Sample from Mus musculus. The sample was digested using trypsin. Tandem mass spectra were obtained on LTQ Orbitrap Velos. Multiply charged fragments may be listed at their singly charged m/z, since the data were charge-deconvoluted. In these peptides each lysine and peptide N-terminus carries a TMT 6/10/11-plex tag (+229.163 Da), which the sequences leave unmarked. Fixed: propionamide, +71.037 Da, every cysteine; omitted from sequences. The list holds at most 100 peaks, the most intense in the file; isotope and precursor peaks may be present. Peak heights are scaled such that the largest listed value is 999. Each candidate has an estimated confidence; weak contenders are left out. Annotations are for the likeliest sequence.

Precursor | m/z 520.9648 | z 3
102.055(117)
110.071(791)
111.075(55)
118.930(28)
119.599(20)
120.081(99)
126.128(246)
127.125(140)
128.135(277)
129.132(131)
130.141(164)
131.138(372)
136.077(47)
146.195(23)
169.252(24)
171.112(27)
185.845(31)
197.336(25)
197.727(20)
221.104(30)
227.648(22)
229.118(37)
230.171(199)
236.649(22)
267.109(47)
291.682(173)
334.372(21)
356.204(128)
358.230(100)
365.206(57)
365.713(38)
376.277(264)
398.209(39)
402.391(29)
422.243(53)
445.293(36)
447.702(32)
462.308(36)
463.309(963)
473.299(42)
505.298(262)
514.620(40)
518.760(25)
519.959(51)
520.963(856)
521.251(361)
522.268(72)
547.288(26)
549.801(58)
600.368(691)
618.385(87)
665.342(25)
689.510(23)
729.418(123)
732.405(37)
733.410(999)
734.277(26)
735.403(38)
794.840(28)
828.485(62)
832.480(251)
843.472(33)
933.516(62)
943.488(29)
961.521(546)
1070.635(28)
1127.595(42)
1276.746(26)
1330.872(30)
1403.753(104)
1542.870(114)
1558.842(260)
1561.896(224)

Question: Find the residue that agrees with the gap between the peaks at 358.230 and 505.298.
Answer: Between the peaks lies a gap of 147.068, matching phenylalanine (F), for which the residue mass is 147.068.

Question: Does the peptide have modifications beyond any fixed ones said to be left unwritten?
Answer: None to report.

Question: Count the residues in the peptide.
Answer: 9 residues long.

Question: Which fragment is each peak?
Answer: 376.277 y1 +K, 463.309 y2 +S, 600.368 y3 +H, 729.418 y4 +E, 365.206 y4++, 828.485 y5 +V, 358.230 b1 +Q, 505.298 b2 +F, 618.385 b3 +L, 733.410 b4 +D, 832.480 b5 +V, 961.521 b6 +E, 549.801 b7++ +H, 445.293 y2-H2O, 291.682 y3-H2O++, 356.204 y4-H2O++, 520.963 precursor+++, 229.118 int. LD, 267.109 int. EH, 102.055 E immonium, 110.071 H immonium, 120.081 F immonium, 230.171 cleaved tag, 126.128 reporter ion, 127.125 reporter ion, 128.135 reporter ion, 129.132 reporter ion, 130.141 reporter ion, 131.138 reporter ion, 111.075 H immonium isotope

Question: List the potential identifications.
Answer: QFLDVEHSK 99%

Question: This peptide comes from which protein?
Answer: Fatty acid synthase (Fasn, P19096), residues 2367 to 2375.

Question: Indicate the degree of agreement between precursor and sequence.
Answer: Compared with the calculated m/z (520.9644), the error amounts to +0.8 ppm.

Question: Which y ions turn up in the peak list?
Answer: y1, y2, y3, y4 and y5.